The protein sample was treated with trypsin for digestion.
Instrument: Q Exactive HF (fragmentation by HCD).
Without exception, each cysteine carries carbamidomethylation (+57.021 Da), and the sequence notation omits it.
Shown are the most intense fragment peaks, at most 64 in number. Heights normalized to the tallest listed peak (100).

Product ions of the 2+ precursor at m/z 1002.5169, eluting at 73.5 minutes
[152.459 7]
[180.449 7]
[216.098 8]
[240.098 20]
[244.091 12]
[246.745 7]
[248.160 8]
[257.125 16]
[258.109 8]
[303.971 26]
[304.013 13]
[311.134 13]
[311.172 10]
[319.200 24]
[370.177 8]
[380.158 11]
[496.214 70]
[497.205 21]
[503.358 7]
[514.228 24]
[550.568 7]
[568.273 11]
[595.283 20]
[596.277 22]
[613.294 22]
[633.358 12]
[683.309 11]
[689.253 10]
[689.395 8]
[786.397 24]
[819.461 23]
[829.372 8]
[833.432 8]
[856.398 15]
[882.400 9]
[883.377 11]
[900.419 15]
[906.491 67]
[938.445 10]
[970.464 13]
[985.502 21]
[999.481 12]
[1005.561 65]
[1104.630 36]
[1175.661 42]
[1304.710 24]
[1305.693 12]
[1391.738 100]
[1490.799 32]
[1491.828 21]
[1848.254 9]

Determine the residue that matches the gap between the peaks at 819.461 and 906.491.
Here the gap is 87.030, a match for serine (S) with its residue mass of 87.032.

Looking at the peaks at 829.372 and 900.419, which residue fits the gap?
A residue mass of 71.037, that of alanine (A), matches the observed gap of 71.047.

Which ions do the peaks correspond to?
[(1391.738, "y14"), (496.214, "b5-H2O"), (906.491, "y9"), (1005.561, "y10"), (1175.661, "y12"), (1104.630, "y11"), (1490.799, "y15"), (1304.710, "y13"), (514.228, "b5"), (319.200, "y3"), (819.461, "y8"), (596.277, "b6-NH3"), (613.294, "b6"), (497.205, "b5-NH3"), (595.283, "b6-H2O"), (240.098, "b2-H2O"), (257.125, "ANA internal"), (900.419, "b9"), (311.134, "b3-H2O"), (633.358, "y6"), (999.481, "b10"), (883.377, "b9-NH3"), (683.309, "b7-NH3"), (882.400, "b9-H2O"), (829.372, "b8"), (248.160, "y2"), (216.098, "NT internal"), (258.109, "b2")]

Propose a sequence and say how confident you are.
EQANAVSEAVVSSVNTVATK
Confidence: 99%